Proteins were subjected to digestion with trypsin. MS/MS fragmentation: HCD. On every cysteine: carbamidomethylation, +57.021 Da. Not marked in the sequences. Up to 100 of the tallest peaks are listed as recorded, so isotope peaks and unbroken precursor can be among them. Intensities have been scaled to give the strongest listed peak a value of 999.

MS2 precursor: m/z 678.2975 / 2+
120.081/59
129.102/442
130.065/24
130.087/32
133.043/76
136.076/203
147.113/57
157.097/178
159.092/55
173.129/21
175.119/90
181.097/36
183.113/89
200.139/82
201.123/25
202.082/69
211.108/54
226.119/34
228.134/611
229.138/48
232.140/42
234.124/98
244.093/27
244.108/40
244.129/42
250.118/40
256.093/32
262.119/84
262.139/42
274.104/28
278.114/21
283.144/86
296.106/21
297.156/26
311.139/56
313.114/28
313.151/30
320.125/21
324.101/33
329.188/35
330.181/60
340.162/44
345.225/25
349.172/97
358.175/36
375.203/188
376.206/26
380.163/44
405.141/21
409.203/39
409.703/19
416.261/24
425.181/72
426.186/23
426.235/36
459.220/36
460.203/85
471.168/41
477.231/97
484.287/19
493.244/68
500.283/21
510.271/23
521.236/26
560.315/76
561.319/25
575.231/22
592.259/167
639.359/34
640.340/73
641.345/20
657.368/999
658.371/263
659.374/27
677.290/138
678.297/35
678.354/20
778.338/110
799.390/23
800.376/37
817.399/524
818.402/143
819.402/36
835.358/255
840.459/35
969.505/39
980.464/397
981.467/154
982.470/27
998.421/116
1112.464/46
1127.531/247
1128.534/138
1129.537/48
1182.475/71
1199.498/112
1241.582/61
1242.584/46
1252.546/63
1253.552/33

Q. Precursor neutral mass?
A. Mass (neutral) 1354.580 Da, computed as (m/z − 1.00728) × 2.

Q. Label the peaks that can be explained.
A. 147.113 y1 +K, 262.139 y2 +D, 349.172 y3 +S, 477.231 y4 +Q, 592.259 y5 +D, 778.338 y6 +W, 835.358 y7 +G, 998.421 y8 +Y, 1112.464 y9 +N, 1199.498 y10 +S, 157.097 b1 +[+43.0058]-I, 244.129 b2 +S, 358.175 b3 +N, 521.236 b4 +Y, 130.087 y1-NH3, 459.220 y4-H2O, 460.203 y4-NH3, 575.231 y5-NH3, 1182.475 y10-NH3, 226.119 b2-H2O, 340.162 b3-H2O, 129.102 a1, 330.181 a3, 493.244 a4, 678.297 p(2+), 136.076 imm(Y), 159.092 imm(W)

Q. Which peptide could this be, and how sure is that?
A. [+43.0058]-ISNYGWDQSDK
Estimated confidence: high
Other possibilities: none
Another precursor seems to contribute: INFYCPGSALGR, charge 2, m/z 677.83; its peaks: 175.119 y1, 228.134 b2, 232.140 y2, 345.225 y3, 375.203 b3, 416.261 y4, 560.315 y6, 657.368 y7, 817.399 y8, 980.464 y9, 1127.531 y10, 1241.582 y11